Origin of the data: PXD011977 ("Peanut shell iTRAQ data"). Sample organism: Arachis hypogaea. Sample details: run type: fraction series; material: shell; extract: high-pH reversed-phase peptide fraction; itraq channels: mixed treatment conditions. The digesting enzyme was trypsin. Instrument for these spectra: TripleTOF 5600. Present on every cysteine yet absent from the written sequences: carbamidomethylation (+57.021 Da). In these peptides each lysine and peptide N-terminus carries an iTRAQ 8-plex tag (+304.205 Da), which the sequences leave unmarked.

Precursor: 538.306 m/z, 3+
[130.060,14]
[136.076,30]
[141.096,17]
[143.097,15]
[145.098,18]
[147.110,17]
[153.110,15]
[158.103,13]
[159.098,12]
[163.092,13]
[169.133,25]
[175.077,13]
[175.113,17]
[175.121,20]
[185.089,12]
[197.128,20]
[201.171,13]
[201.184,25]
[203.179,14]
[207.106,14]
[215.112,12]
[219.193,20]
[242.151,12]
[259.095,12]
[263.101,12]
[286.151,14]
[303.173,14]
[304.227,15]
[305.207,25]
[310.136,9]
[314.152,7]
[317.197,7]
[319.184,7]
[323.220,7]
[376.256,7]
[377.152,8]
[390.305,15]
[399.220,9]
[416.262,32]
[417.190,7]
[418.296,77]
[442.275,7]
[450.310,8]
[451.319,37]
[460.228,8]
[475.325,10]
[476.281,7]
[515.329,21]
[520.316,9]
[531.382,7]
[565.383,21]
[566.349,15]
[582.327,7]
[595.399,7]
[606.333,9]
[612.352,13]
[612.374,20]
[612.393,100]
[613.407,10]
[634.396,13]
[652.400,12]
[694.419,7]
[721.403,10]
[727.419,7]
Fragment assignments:
175.12	y1 +R
303.17	y2 +Q
416.26	y3 +I
515.33	y4 +V
612.37	y5 +P
727.42	y6 +D
418.30	b1 +L
652.40	b3 +FS
286.15	y2-NH3
634.40	b3-H2O
390.31	a1
Likeliest peptide: LFSSFDPVIQR
Reliability: 0.99
Close rivals: none close
Formula: C68[13C]7H117N18[15N]O20; Theoretical neutral mass: 1611.8927 Da; Share of listed intensity explained: 24%; Bonds covered: 8 of 10; Neutral mass: 1611.896 Da; Residues the ladder does not order: F2-S3, S4-F5